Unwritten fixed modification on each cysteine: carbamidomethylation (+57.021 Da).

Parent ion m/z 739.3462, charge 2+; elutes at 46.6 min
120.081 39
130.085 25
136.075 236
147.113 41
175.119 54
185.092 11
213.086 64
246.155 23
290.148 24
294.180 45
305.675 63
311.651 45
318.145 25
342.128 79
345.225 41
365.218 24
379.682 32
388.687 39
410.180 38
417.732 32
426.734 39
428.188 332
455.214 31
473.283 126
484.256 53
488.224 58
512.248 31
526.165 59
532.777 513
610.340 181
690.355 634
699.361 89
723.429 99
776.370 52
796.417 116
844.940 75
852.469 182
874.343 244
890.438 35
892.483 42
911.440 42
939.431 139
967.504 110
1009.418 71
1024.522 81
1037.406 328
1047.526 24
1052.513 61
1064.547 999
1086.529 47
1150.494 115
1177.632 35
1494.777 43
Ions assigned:
136.075: Imm-Y
175.119: y1+
185.092: internal PD-CO
213.086: internal PD
246.155: y2+
342.128: internal PDE
345.225: y3+
417.732: y7-H2O++
426.734: y7++
455.214: internal IPDE
473.283: y4+
484.256: y8++
532.777: y9++
610.340: y5+
690.355: prec-H3PO4++
723.429: y6+
852.469: y7+
967.504: y8+
1047.526: y9-NH3+
1064.547: y9+
1177.632: y10+
ID: GY[+79.9663]IPDELHQVAR
Certainty: firm
Runners-up: n/a
Mods: phosphorylation on Y2
Formula: C62H97N18O22P
Calculated monoisotopic mass: 1476.6762 Da
Bond coverage: 10 of 11
Species: Homo sapiens
Specificity: one end was not made by the enzyme
Order not fixed by the main ion series: G1-Y2

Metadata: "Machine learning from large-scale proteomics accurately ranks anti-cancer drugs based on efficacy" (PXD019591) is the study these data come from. Species of origin: Homo sapiens. Experimental condition: material: cancer cell line. Digestion enzyme: trypsin. The instrument used was Q Exactive Plus.